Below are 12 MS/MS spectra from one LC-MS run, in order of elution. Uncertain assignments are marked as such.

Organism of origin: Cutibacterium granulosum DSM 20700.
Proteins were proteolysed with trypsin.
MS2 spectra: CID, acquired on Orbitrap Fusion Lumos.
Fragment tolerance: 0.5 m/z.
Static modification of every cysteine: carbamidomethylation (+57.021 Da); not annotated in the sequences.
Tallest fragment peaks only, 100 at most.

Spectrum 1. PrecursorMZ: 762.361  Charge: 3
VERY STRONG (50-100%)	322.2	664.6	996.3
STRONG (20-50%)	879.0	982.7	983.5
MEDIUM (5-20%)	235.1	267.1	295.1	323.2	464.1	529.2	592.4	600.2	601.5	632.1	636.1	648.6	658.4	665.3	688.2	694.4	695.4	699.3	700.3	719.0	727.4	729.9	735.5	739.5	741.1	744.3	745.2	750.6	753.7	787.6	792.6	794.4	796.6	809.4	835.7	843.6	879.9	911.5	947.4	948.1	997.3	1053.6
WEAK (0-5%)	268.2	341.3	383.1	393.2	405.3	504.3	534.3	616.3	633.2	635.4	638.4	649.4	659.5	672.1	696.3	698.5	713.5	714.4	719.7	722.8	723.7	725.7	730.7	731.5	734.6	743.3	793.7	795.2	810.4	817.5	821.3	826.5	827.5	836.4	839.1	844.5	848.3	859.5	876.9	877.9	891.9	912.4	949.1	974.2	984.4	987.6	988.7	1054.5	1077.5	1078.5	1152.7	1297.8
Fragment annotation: y2 +FR (322.2); y4 +PD (534.3); y5 +C (694.4); y6 +D (809.4); y14(2+) (843.6); y15(2+) +A (879.0); y16(2+) +H (947.4); y16(3+) (632.1); y17(2+) +P (996.3); y17(3+) (664.6); b2 +MY (295.1); b4 +PH (529.2); b5 +A (600.2); b6 +V (699.3); b8 +IV (911.5); b14(2+) (796.6); b17(2+) +CPD (982.7); a2 (267.1); y5 M+1 (695.4); b6 M+1 (700.3); y6 M+1 (810.4); b8 M+1 (912.4)
Suggested sequence: MYPHAVIVGHENKDCPDFR, probability 98%
Bonds covered: 10 of 18

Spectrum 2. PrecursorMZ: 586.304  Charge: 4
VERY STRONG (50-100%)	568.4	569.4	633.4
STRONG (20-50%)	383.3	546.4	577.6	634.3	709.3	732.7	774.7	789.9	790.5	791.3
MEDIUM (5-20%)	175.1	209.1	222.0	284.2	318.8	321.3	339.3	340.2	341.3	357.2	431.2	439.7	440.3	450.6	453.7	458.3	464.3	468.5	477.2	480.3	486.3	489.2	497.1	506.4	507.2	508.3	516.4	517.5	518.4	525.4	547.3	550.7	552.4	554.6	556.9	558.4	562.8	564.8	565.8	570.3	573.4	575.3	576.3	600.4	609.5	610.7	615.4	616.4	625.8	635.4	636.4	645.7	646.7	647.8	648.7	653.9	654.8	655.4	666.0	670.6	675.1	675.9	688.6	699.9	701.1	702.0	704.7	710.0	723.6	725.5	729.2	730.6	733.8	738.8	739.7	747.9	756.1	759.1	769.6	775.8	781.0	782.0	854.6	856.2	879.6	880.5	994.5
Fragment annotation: y4 (480.3); y9(2+) (552.4); y10(2+) +N (609.5); y11(2+) +M (675.1); y12(2+) +D (732.7); y13(2+) +D (789.9); b4 (546.4); b5 +S (633.4); b7 +MD (879.6); b8 +D (994.5); b12(2+) (747.9); b5-H2O (615.4); y3 or b3 (383.3); b4 M+1 (547.3); b5 M+1 (634.3); b7 M+1 (880.5)
Suggested sequence: RILYSMDDMNVRPDRPHVK, probability 98%
Bonds covered: 9 of 18
Protein's organism: Cutibacterium granulosum

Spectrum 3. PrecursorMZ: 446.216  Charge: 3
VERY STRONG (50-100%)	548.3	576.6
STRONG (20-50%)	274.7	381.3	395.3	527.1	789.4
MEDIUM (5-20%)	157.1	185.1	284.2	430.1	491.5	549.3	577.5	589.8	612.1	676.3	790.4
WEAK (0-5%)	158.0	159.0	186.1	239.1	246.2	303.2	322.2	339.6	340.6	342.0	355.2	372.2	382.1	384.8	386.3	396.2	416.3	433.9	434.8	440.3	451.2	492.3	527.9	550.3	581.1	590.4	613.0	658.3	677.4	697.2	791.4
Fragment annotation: y2 +FR (322.2); y3 +E (451.2); y4 +P (548.3); y4(2+) (274.7); y9(2+) (589.8); b6 (676.3); b7 +I (789.4); b7(2+) (395.3); y1-H2O (157.1); b6-H2O (658.3); b7-H2O(2+) (386.3); b8-H2O(2+) (434.8); y4 M+1 (549.3); b6 M+1 (677.4); b7 M+1 (790.4)
Suggested sequence: SAMRDDIPEFR, probability 90%
Bonds covered: 5 of 10
Protein's organism: Cutibacterium granulosum

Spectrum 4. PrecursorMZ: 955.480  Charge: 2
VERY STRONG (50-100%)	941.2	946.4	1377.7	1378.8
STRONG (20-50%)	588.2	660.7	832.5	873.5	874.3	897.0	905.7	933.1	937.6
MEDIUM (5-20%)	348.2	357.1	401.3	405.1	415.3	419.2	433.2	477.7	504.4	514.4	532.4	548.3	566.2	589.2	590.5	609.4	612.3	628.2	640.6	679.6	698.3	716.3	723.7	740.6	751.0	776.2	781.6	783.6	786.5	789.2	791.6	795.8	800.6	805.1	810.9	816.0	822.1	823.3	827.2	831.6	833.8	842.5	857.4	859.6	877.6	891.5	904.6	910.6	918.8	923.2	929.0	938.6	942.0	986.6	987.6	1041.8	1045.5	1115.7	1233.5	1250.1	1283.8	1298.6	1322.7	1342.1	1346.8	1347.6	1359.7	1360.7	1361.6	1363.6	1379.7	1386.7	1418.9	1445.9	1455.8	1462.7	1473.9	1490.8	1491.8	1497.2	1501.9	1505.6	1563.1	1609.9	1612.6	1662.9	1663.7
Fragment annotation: nothing assigned
Suggested sequence: no peptide assigned

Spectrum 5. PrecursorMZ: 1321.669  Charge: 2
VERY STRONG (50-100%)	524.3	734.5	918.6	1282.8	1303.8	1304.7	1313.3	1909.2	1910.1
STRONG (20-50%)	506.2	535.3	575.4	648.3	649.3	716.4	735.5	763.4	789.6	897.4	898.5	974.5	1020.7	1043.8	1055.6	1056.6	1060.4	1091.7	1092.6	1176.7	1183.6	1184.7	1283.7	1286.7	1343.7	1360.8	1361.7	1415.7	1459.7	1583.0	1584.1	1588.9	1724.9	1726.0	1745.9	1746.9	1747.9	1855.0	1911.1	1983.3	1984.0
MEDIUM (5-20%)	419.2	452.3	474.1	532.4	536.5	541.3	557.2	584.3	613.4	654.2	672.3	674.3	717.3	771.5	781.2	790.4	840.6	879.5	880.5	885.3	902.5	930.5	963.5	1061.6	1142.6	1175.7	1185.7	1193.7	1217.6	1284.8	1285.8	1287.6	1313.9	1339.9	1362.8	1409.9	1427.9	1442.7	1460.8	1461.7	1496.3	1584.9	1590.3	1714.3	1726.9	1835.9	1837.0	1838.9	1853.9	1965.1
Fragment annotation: nothing assigned
Suggested sequence: no reliable match

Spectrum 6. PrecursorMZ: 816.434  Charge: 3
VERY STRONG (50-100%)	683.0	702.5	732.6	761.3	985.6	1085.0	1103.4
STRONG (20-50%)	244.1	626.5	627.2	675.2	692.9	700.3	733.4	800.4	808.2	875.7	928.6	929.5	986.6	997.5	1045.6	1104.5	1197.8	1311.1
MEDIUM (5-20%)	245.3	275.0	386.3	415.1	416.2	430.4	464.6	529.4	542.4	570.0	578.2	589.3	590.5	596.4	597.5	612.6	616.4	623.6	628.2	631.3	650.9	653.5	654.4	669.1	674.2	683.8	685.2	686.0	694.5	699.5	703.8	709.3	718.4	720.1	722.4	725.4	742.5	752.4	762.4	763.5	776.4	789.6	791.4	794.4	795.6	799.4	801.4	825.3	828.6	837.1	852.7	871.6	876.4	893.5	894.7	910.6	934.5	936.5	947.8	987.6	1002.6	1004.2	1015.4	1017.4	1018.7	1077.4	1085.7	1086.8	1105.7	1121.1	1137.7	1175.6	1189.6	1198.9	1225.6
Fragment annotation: nothing assigned
Suggested sequence: no confident match

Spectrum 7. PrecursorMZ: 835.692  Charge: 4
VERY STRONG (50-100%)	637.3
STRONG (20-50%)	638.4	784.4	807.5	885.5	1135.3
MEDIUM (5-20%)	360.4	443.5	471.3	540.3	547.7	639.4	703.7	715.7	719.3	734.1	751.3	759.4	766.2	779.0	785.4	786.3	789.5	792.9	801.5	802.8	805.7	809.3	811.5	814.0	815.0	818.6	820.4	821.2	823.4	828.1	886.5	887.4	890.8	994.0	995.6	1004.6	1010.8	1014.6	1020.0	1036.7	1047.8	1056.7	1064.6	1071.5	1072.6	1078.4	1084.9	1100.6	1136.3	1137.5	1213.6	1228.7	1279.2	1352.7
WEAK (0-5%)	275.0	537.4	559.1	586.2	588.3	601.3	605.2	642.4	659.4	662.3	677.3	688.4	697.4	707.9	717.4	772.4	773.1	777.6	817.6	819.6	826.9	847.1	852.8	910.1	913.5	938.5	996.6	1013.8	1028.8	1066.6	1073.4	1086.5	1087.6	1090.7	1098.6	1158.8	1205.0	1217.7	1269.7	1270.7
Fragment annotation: y4 (540.3); y5 +P (637.3); y6 +F (784.4); y7 +T (885.5); y8 +W (1071.5); y18(2+) (1020.0); b22(2+) (1135.3); y5 M+1 (638.4); y6 M+1 (785.4); y7 M+1 (886.5)
Suggested sequence: DPAPQVQQAPLRPRPTVTTGSAWTFPHVER, probability 90%
Bonds covered: 6 of 29
Protein's organism: Cutibacterium granulosum

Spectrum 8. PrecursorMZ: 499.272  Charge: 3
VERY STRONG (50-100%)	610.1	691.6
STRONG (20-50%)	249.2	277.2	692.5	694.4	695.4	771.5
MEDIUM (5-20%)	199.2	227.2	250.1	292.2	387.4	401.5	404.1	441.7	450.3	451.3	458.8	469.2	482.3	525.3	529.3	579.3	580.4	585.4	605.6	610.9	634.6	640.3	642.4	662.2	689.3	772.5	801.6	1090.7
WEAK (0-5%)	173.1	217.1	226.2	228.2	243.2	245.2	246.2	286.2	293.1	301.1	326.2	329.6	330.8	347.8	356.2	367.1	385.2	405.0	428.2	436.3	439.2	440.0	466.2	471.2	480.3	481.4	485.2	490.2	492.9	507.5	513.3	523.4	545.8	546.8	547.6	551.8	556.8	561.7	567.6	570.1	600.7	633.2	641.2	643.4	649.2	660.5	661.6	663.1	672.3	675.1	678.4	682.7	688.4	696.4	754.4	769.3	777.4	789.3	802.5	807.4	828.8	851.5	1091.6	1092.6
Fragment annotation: y2 +VK (246.2); y4 +GF (450.3); y5 +E (579.3); y6 +D (694.4); y7 +L (807.4); y9 +PW (1090.7); y9(2+) (545.8); y10(2+) +K (610.1); y11(2+) +Y (691.6); b2 +IY (277.2); b5 +KPW (688.4); b6 +L (801.6); b6(2+) (401.5); b7(2+) +D (458.8); b9(2+) +EG (551.8); a2 (249.2); y4 M+1 (451.3); y5 M+1 (580.4); y6 M+1 (695.4); y9 M+1 (1091.6)
Suggested sequence: IYKPWLDEGFVK via the M+1 peak, probability 90%
Bonds covered: 9 of 11

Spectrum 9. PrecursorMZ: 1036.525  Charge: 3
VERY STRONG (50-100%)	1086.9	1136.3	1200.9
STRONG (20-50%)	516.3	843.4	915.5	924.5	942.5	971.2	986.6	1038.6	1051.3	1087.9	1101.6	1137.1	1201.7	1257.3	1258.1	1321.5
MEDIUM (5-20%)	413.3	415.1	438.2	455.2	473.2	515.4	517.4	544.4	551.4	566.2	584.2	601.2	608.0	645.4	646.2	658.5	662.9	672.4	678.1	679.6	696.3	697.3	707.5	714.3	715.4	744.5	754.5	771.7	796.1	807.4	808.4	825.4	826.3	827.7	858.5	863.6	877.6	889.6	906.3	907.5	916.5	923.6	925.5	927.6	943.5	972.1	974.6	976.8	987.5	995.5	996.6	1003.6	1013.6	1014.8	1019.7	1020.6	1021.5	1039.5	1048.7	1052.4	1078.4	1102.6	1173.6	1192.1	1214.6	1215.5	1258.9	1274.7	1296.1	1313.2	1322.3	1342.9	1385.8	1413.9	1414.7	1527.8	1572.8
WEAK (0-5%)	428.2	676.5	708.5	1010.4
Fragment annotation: nothing assigned
Suggested sequence: unknown

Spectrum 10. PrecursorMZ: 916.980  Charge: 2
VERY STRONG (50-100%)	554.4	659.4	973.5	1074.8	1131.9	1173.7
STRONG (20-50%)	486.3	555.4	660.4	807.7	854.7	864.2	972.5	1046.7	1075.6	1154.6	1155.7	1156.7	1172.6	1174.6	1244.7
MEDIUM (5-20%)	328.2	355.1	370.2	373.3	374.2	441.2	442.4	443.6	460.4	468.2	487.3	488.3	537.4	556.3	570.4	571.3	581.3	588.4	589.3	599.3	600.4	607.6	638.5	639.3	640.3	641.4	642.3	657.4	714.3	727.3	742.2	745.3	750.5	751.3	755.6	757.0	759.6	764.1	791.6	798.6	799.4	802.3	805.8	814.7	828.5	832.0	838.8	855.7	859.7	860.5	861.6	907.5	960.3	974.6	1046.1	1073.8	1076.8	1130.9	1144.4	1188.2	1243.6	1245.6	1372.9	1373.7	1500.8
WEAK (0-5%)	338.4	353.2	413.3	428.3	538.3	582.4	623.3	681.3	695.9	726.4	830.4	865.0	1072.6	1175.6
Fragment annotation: y11 (973.5); b5 (571.3); b11(2+) (537.4); b5-NH3 (554.4); b7-H2O (755.6); a7 (745.3)
Suggested sequence: MRVLAAMSGGVDSAVAAAR, probability 50%

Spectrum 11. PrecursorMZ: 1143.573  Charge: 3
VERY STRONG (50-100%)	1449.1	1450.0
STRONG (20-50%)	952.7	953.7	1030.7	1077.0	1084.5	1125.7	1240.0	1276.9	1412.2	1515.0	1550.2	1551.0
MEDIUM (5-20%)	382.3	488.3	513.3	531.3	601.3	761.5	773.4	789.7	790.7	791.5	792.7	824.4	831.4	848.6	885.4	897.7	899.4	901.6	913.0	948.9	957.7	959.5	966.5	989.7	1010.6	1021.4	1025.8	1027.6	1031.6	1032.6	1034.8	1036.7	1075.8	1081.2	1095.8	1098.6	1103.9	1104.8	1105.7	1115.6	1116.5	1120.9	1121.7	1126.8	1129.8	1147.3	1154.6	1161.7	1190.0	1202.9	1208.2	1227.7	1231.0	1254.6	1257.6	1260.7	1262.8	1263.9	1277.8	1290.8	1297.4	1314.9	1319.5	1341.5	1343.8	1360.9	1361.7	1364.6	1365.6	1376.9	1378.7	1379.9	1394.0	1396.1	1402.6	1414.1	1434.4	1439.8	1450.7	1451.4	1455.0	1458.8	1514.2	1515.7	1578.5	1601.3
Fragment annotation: nothing assigned
Suggested sequence: not identified

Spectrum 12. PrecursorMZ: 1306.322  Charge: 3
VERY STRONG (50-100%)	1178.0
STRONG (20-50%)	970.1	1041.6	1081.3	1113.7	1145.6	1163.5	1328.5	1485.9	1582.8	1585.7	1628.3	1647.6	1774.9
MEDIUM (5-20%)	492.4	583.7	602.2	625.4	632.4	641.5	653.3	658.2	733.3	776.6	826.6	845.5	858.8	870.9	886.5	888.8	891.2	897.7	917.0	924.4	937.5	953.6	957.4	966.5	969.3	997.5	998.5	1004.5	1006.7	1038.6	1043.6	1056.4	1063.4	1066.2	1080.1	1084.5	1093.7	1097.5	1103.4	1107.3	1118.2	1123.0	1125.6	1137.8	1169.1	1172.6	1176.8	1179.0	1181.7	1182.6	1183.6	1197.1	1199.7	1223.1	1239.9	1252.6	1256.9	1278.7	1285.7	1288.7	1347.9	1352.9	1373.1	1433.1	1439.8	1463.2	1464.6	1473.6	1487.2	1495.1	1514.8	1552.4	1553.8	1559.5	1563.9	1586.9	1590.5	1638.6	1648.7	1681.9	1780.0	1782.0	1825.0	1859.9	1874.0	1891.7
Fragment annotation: nothing assigned
Suggested sequence: no confident match